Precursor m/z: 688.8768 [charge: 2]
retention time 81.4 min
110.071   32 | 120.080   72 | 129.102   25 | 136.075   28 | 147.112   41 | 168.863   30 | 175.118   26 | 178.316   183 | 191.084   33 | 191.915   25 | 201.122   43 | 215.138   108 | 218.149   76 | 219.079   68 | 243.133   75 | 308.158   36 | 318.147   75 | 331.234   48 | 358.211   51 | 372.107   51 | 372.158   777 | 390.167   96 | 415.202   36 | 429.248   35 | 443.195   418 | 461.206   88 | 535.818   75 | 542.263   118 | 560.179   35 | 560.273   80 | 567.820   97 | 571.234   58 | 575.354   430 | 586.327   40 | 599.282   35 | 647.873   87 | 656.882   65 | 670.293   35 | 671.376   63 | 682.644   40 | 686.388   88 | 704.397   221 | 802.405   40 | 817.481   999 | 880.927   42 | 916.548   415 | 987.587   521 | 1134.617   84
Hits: {"ELM[Oxidation]AVLEPFLAK": 0.99}
Molecular formula: C64H105N13O18S
Calculated mass: 1375.7421 Da
Mass error: -2.2 ppm
Matched intensity: 86%
Backbone bonds with an ion: 9 of 11
Precursor neutral mass: 1375.739 Da
Residues the ladder does not order: E1-L2, P8-F9
Ions assigned:
* 147.112 = y1 +K
* 218.149 = y2 +A
* 331.234 = y3 +L
* 575.354 = y5 +PF
* 704.397 = y6 +E
* 817.481 = y7 +L
* 916.548 = y8 +V
* 987.587 = y9 +A
* 1134.617 = y10 +M[Oxidation]
* 567.820 = y10^2
* 243.133 = b2 +EL
* 390.167 = b3 +M[Oxidation]
* 461.206 = b4 +A
* 560.273 = b5 +V
* 802.405 = b7 +LE
* 129.102 = y1-H2O
* 201.122 = y2-NH3
* 686.388 = y6-H2O
* 535.818 = y10-CH4SO^2
* 372.158 = b3-H2O
* 443.195 = b4-H2O
* 542.263 = b5-H2O
* 215.138 = a2
* 656.882 = parent-CH4SO^2
* 191.084 = internal M[Oxidation]A-CO
* 219.079 = internal M[Oxidation]A
* 318.147 = internal M[Oxidation]AV
* 358.211 = internal PFL
* 429.248 = internal PFLA
* 120.080 = Imm-F

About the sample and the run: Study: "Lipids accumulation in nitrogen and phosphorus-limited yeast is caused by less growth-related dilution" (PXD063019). Organisms in this study: Yarrowia lipolytica and Rhodotorula toruloides. Sample details: strain: IFO0880; material: cells; method: label-free data-dependent acquisition, Orbitrap Fusion Lumos. Digestion of the proteins employed trypsin. Fragmentation used: HCD.